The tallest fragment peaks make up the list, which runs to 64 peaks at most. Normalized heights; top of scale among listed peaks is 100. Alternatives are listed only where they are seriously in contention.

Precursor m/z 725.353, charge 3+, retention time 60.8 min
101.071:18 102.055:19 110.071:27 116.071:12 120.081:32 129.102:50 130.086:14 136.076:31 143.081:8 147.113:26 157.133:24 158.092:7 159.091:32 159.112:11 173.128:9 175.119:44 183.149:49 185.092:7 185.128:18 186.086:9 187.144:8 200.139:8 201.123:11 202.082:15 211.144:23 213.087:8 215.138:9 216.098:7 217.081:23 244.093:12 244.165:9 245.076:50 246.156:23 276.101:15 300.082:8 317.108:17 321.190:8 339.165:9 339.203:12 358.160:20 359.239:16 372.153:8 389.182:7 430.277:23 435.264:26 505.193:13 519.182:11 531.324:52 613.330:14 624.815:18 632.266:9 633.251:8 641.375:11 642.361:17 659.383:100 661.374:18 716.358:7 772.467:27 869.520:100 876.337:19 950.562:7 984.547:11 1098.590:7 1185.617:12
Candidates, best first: {"DEIM[Oxidation]QNELSNDPIQTAIAR": "near certain"}
Modified residues: oxidation on M4
Formula: C89H148N26O35S
Calculated mass: 2173.0321 Da
Intensity explained: 70%
Cleavages seen: 16 of 18
Residues the ladder does not order: D1-E2, N6-E7
Interpreted peaks:
- 659.383: y6
- 869.520: y8
- 531.324: y5
- 245.076: b2
- 183.149: internal-PI-CO
- 175.119: y1
- 772.467: y7
- 435.264: y8++
- 157.133: internal-AI-CO
- 217.081: a2
- 246.156: y2
- 211.144: internal-PI
- 430.277: y4
- 358.160: b3
- 102.055: Imm-E
- 876.337: b7
- 185.128: internal-AI
- 101.071: Imm-Q
- 642.361: y6-NH3
- 317.108: internal-SND
- 359.239: y3
- 276.101: internal-M[Oxidation]Q
- 202.082: internal-SN
- 505.193: b4
- 1185.617: y11
- 339.203: internal-PIQ
- 244.093: internal-NE
- 201.123: internal-LS
- 984.547: y9
- 641.375: y6-H2O
- 173.128: internal-LS-CO
- 321.190: y6-H2O++
- 372.153: internal-QNE
- 213.087: internal-DP
- 633.251: b5
- 185.092: internal-DP-CO
- 389.182: internal-IM[Oxidation]Q
- 1098.590: y10
- 158.092: y1-NH3
- 216.098: internal-NE-CO

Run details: Derived from Drosophila melanogaster. The peptides result from digestion with trypsin. Fragmentation: HCD; instrument: Q Exactive.